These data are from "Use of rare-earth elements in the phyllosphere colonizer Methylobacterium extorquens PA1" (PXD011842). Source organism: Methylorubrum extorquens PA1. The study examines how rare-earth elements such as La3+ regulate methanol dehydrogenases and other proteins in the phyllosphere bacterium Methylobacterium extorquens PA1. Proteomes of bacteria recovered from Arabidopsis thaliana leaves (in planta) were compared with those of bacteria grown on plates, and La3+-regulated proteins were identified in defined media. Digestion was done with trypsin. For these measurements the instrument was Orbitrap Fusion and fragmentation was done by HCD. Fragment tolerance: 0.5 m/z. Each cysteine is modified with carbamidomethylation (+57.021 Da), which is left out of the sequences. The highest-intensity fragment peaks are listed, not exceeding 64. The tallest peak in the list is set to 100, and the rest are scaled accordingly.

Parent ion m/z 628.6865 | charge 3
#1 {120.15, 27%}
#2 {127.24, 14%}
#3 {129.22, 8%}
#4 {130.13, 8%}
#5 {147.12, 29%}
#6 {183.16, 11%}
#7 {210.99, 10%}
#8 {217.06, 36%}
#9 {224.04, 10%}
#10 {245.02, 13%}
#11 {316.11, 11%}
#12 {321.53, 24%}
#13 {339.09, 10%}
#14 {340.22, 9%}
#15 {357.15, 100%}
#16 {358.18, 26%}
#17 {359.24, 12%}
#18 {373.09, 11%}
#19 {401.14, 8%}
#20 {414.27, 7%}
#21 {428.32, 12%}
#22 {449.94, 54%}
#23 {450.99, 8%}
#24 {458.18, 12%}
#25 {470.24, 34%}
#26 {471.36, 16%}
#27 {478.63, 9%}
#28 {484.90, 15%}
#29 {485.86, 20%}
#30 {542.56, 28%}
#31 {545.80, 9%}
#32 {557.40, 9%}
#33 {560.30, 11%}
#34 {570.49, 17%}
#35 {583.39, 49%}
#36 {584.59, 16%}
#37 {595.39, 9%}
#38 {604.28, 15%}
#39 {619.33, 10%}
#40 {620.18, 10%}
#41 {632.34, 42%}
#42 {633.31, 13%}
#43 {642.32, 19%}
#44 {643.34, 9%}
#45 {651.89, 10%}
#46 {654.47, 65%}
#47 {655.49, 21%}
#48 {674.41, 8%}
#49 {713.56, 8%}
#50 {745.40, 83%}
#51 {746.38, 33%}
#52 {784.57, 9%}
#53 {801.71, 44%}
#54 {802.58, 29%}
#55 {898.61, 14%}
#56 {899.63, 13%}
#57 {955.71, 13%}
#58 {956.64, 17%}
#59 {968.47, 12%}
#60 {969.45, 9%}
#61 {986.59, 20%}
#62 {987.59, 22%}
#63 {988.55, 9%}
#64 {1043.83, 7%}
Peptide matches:
1. AFEHFLPSGPFAILPLK - 99%
Modified residues: none
Molecular formula: C94H138N20O21
Calculated monoisotopic mass: 1883.0345 Da
Precursor mass error: +1.7 ppm
Share of listed intensity explained: 65%
Backbone bonds with an ion: 10 of 16
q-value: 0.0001
Protein: Putative ubiquinone biosynthesis hydroxylase/monooxygenase (TK0001_3840, A0A2N9AT22)
Residues: 219-235
Taxon: Methylorubrum extorquens
Neutral mass: 1883.038 Da
Peak annotations:
y1	147.12
y3	357.15
y4	470.24
y5	583.39
y6	654.47
y7	801.71
y7(2+)	401.14
y8	898.61
y8(2+)	449.94
y9	955.71
y9(2+)	478.63
y11(2+)	570.49
b5	632.34
b6	745.40
b9	986.59
b10(2+)	542.56
y1-18	129.22
b9-18	968.47
b9-18(2+)	484.90
b12-18(2+)	642.32
a5	604.28
imm. F	120.15
y3 iso1	358.18
b5 iso1	633.31
y6 iso1	655.49
b6 iso1	746.38
y7 iso1	802.58
b9-18 iso1	969.45